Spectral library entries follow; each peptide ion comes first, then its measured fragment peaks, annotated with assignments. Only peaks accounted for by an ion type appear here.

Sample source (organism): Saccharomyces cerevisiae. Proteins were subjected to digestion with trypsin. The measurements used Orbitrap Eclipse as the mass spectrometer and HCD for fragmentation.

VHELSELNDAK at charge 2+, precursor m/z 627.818
209.139   14 [a2]
218.149   23 [y2]
237.134   77 [b2]
267.107   7 [internal-HE]
366.176   39 [b3]
447.217   7 [y4]
479.261   9 [b4]
578.285   64 [y10 2+]
618.813   11 [p-H2O 2+]
619.314   13 [p-NH3 2+]
776.379   35 [y7]
889.454   49 [y8]
1000.493   12 [y9-H2O]
1001.486   12 [y9-NH3]
1018.503   100 [y9]
1037.477   11 [b9]
Conf.: 99%

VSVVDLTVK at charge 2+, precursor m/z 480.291
159.113   30 [a2]
187.107   28 [b2]
460.315   25 [y4]
575.340   43 [y5]
674.405   99 [y6]
773.474   68 [y7]
860.505   100 [y8]
Conf.: 99%

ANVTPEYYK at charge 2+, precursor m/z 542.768
169.060   16 [b2-NH3]
186.086   61 [b2]
285.155   13 [b3]
310.176   8 [y2]
350.168   7 [y5 2+]
369.174   11 [b4-NH3]
386.204   10 [b4]
390.166   13 [internal-PEY]
473.239   17 [y3]
699.334   100 [y5]
800.381   60 [y6]
899.443   25 [y7]
Conf.: 99%